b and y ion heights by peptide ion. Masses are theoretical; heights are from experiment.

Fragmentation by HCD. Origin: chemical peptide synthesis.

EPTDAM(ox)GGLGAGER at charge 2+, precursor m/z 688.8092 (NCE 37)
716.369;100 = y8
489.242;39 = y5
659.347;23 = y7
863.404;19 = y9
175.119;18 = y1
602.326;11 = y6
361.183;10 = y3
432.220;10 = y4
934.441;9 = y10
1049.468;7 = y11
1150.516;6 = y12
624.288;5 = y13^2
227.103;2 = b2
304.162;1 = y2
514.214;1 = b5

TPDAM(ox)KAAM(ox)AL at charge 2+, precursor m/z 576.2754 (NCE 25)
525.752;100 = y10^2
510.728;88 = b10^2
475.210;49 = b9^2
953.443;31 = y9
203.139;23 = y2
949.412;18 = b9
199.108;17 = b2
802.376;16 = b8
767.379;15 = y7
838.416;15 = y8
314.135;12 = b3
350.174;12 = y3
385.172;12 = b4
532.207;10 = b5
620.344;10 = y6
731.339;8 = b7
132.102;6 = y1
477.225;6 = y9^2
660.302;6 = b6
421.212;5 = y4
492.249;4 = y5
1020.449;4 = b10
1050.496;3 = y10
401.692;1 = b8^2

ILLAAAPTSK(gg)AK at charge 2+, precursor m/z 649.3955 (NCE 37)
745.420;100 = y6
227.175;70 = b2
816.457;34 = y7
887.495;31 = y8
958.532;31 = y9
547.320;19 = y4
1071.616;19 = y10
340.259;14 = b3
460.288;14 = y3
373.214;11 = y6^2
648.367;8 = y5
147.113;4 = y1
411.297;4 = b4
218.150;3 = y2
482.334;2 = b5
1184.700;1 = y11

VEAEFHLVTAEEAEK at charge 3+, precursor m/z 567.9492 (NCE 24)
737.365;100 = y13^2
801.886;34 = y14^2
229.118;30 = b2
777.362;9 = y7
637.325;7 = y11^2
876.431;6 = y8
701.846;5 = y12^2
563.791;4 = y10^2
778.367;4 = b14^2
413.708;3 = b7^2
676.315;3 = y6
989.515;3 = y9
300.155;2 = b3
605.278;2 = y5
826.409;2 = b7
147.113;1 = y1
347.193;1 = y3
357.166;1 = b6^2
463.243;1 = b8^2
713.325;1 = b6

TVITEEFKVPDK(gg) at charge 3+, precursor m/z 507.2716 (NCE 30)
473.235;100 = y3
201.123;77 = b2
847.467;45 = y6
261.156;26 = y1
603.804;25 = y9^2
976.510;20 = y7
1105.552;18 = y8
572.304;15 = y4
700.399;13 = y5
660.346;10 = y10^2
376.183;9 = y2
1206.600;8 = y9
314.207;6 = b3
424.237;4 = y6^2
237.121;3 = y3^2
553.280;3 = y8^2
1047.572;3 = b9
415.255;2 = b4
630.330;2 = b11^2
673.340;2 = b6
488.759;1 = y7^2

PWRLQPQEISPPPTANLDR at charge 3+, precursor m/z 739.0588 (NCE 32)
490.762;100 = y9^2
980.516;90 = y9
883.463;82 = y8
442.235;79 = y8^2
518.272;64 = b8^2
681.383;55 = b5
786.410;55 = y7
1067.548;42 = y10
1035.537;30 = b8
1235.653;30 = b10
393.709;22 = y7^2
453.751;18 = b7^2
440.240;15 = b3
574.814;15 = b9^2
175.119;14 = y1
618.330;13 = b10^2
1148.621;11 = b9
906.494;10 = b7
1180.632;8 = y11
341.195;7 = b5^2
689.358;7 = y6
389.722;5 = b6^2
666.857;5 = b11^2
588.310;4 = y5
534.278;3 = y10^2
1309.675;3 = y12
290.146;2 = y2
963.515;2 = b17^2
1059.558;2 = y18^2

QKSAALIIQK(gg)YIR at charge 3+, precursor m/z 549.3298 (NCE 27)
821.463;100 = y5
693.404;67 = y4
695.414;61 = y11^2
934.547;56 = y6
467.777;55 = y6^2
451.266;41 = y3
712.435;39 = b7
599.351;33 = b6
175.119;26 = y1
411.235;19 = y5^2
288.203;17 = y2
524.319;17 = y7^2
356.721;10 = b7^2
1047.631;8 = y7
347.206;7 = y4^2
825.519;7 = b8
300.179;4 = b6^2
580.861;4 = y8^2
759.462;4 = y12^2
413.263;3 = b8^2
486.267;3 = b5
598.362;3 = b10^2
953.578;3 = b9
344.193;2 = b3
616.380;2 = y9^2
679.893;2 = b11^2
736.435;2 = b12^2
257.161;1 = b2
477.293;1 = b9^2
651.898;1 = y10^2

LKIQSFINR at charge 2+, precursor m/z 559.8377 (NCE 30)
877.489;100 = y7
764.405;61 = y6
242.186;41 = b2
503.296;41 = y8^2
636.346;36 = y5
355.270;19 = b3
175.119;11 = y1
549.314;9 = y4
289.162;7 = y2
402.246;4 = y3
483.329;3 = b4
717.429;2 = b6
830.513;2 = b7
1005.584;2 = y8
570.361;1 = b5